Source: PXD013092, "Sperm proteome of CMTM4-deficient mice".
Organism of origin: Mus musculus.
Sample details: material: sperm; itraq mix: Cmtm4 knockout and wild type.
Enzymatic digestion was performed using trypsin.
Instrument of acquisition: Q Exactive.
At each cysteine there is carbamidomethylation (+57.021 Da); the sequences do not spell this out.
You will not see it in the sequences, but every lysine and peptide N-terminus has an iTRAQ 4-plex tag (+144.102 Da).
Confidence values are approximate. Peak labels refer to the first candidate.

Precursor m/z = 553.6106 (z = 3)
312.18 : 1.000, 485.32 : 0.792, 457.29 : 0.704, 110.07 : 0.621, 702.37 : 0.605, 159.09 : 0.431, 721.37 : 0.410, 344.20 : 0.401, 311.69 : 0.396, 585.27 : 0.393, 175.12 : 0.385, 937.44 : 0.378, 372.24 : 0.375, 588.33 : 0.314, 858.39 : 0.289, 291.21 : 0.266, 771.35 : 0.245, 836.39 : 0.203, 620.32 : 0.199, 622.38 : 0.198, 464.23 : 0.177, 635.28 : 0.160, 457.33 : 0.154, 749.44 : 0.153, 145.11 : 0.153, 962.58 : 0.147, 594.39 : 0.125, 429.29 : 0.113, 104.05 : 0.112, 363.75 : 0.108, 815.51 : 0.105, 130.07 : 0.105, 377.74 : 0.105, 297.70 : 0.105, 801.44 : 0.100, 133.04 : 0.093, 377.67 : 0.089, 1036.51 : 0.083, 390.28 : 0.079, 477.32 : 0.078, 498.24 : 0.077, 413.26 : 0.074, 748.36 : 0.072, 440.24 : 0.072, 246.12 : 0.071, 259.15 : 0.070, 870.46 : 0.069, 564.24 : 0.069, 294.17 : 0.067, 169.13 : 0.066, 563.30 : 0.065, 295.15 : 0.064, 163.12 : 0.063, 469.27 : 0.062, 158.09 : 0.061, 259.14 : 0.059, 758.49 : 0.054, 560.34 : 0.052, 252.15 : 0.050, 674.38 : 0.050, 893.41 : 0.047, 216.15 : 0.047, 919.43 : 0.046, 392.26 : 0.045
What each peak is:
175.12 → y1 +R
312.18 → y2 +H
498.24 → y4 +AD
585.27 → y5 +S
771.35 → y6 +W
858.39 → y7 +S
216.15 → b1 +A
344.20 → b2 +Q
457.29 → b3 +I
588.33 → b4 +M
702.37 → b5 +N
801.44 → b6 +V
158.09 → y1-NH3
294.17 → y2-H2O
295.15 → y2-NH3
377.67 → y6-NH3++
870.46 → b7-H2O
429.29 → a3
560.34 → a4
674.38 → a5
104.05 → immonium M
110.07 → immonium H
159.09 → immonium W
145.11 → tag ion
Rank 1: AQIMNVSWSADHR
Probability correct: 0.99
Mods: only the fixed ones
Error: -1.0 ppm
Bonds covered: 11 of 12
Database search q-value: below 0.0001
From protein: Lipoamide acyltransferase component of branched-chain alpha-keto acid dehydrogenase complex, mitochondrial (Dbt, P53395)
Location: 441-453
Organism: Mus musculus
Precursor neutral mass: 1657.810 Da
Residues whose order the peaks leave open: A10-D11